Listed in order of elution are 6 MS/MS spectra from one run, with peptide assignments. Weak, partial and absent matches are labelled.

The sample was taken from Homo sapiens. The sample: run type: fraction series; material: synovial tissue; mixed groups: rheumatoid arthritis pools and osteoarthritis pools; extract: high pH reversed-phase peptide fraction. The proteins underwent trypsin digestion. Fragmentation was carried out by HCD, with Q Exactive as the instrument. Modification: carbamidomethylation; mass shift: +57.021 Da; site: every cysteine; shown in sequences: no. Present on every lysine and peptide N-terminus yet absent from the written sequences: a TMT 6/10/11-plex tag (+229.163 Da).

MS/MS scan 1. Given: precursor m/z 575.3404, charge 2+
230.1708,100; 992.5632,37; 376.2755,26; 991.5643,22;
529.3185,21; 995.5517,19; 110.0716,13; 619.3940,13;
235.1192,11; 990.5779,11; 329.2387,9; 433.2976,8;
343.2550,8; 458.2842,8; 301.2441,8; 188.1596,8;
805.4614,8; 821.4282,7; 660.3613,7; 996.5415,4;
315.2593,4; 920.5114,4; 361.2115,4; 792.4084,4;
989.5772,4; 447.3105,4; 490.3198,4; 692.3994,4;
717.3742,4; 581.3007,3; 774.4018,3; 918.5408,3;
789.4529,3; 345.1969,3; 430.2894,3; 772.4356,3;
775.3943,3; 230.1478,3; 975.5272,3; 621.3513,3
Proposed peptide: DPAFGGK
Confidence in the match: tentative, 50%
Ions assigned:
- tag ion, 230.1708
- b(1), 345.1969
- y(1), 376.2755
- y(2), 433.2976
- y(3), 490.3198
- b(4), 660.3613
- b(5), 717.3742
- b(6), 774.4018
- y(6), 805.4614

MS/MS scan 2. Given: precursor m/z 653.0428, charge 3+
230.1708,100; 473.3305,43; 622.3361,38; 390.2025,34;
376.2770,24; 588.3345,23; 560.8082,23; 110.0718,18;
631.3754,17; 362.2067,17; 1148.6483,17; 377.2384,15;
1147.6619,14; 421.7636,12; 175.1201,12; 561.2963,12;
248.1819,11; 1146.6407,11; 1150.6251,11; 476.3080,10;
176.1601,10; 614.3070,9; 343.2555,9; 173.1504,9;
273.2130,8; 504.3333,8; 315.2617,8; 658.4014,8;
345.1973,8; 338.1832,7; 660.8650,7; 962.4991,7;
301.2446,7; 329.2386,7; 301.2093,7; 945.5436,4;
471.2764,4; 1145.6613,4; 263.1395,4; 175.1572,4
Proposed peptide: none found

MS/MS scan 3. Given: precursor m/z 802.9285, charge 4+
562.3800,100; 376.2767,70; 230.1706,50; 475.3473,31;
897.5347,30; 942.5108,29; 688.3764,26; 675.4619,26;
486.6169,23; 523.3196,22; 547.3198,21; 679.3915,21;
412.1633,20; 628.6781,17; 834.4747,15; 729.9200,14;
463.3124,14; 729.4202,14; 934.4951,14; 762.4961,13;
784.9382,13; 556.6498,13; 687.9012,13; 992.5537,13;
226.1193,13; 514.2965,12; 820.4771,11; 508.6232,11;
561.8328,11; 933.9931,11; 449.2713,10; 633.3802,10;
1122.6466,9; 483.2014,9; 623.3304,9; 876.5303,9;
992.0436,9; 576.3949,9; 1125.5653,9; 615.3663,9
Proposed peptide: not identified

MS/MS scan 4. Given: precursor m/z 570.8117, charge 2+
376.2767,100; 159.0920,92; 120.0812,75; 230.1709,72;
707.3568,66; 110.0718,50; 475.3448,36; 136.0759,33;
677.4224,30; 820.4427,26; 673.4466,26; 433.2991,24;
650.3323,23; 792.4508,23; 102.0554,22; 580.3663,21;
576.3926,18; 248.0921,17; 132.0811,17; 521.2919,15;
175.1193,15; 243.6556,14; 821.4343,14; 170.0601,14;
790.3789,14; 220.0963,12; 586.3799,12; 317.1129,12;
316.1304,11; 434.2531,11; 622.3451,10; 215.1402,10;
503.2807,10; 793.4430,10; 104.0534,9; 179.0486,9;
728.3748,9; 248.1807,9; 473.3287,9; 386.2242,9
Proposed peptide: not identified

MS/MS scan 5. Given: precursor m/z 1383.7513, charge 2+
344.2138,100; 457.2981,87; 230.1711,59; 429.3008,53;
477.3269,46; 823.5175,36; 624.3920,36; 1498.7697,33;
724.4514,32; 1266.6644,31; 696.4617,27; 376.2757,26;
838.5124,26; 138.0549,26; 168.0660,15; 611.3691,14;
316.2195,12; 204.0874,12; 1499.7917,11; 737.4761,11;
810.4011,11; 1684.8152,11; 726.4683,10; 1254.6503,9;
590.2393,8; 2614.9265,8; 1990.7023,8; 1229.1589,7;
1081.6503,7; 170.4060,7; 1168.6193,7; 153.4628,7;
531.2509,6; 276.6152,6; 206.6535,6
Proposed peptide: none found

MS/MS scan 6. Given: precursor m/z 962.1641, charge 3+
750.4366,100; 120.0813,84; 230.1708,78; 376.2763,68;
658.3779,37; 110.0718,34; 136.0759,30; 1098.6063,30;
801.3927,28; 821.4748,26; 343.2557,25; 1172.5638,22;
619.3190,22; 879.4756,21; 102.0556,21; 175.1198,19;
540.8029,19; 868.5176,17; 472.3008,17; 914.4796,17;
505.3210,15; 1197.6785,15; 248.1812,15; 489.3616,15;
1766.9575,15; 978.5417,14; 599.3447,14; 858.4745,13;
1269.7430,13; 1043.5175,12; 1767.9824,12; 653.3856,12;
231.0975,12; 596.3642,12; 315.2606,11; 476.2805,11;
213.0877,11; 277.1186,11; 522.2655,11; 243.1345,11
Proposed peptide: unassigned